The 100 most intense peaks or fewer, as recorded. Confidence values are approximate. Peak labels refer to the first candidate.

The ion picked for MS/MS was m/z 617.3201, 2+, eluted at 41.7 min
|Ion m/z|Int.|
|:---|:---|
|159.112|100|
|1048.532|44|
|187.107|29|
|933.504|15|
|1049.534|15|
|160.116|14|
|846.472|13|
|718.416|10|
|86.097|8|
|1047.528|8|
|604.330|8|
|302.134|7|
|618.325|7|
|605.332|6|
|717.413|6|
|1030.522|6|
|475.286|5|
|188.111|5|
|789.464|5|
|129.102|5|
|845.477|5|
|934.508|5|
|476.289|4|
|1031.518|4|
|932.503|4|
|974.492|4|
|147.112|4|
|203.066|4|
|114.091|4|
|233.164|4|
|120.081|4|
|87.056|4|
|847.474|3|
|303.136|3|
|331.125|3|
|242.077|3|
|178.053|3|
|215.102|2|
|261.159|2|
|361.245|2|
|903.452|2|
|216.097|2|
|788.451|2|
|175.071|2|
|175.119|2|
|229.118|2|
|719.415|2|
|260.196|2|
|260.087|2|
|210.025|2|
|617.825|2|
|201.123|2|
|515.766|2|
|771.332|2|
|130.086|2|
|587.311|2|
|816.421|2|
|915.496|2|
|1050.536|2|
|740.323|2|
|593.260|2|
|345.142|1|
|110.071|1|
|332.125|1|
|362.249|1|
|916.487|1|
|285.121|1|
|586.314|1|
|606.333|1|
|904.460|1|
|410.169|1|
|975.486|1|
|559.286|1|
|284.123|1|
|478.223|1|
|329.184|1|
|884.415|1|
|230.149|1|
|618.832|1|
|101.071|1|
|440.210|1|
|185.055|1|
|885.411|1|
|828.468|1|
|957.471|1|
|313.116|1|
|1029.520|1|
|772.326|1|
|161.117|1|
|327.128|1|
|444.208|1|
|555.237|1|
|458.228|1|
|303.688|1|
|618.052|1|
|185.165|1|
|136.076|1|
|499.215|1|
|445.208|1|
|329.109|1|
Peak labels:
| m/z | ion |
|---|---|
| 147.11 | y1 |
| 260.20 | y2 |
| 361.25 | y3 |
| 475.29 | y4 |
| 604.33 | y5 |
| 717.41 | y6 |
| 788.45 | y7 |
| 845.48 | y8 |
| 932.50 | y9 |
| 1047.53 | y10 |
| 187.11 | b2 |
| 302.13 | b3 |
| 129.10 | y1-H2O |
| 130.09 | y1-NH3 |
| 586.31 | y5-H2O |
| 1029.52 | y10-H2O |
| 284.12 | b3-H2O |
| 499.22 | b6-H2O |
| 159.11 | a2 |
| 175.07 | internal DS-CO |
| 185.06 | internal DS-H2O |
| 203.07 | internal DS |
| 215.10 | internal VD |
| 216.10 | internal NT |
| 242.08 | internal DSG-H2O |
| 260.09 | internal DSG |
| 327.13 | internal ENT-H2O |
| 329.18 | internal NTL |
| 331.13 | internal DSGA |
| 345.14 | internal ENT |
| 86.10 | Imm-L/I |
| 87.06 | Imm-N |
| 160.12 | a2 M+1 |
| 161.12 | a2 M+2 |
| 188.11 | b2 M+1 |
| 303.14 | b3 M+1 |
| 332.13 | internal DSGA M+1 |
| 362.25 | y3 M+1 |
Ranked matches:
#1 SVDSGALENTLK - 99%
Error: +0.6 ppm | Share of listed intensity explained: 55% | Bond coverage: 10 of 11 | Source protein: Uncharacterized protein (RAM_03145, A0A9R0NR91) | Residues: 18-29 | Residues whose order the peaks leave open: S1-V2

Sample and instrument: In terms of species, the sample is from Amycolatopsis mediterranei S699. Experimental condition: material: cells. Protease used: trypsin. Tandem mass spectra were obtained on Q Exactive.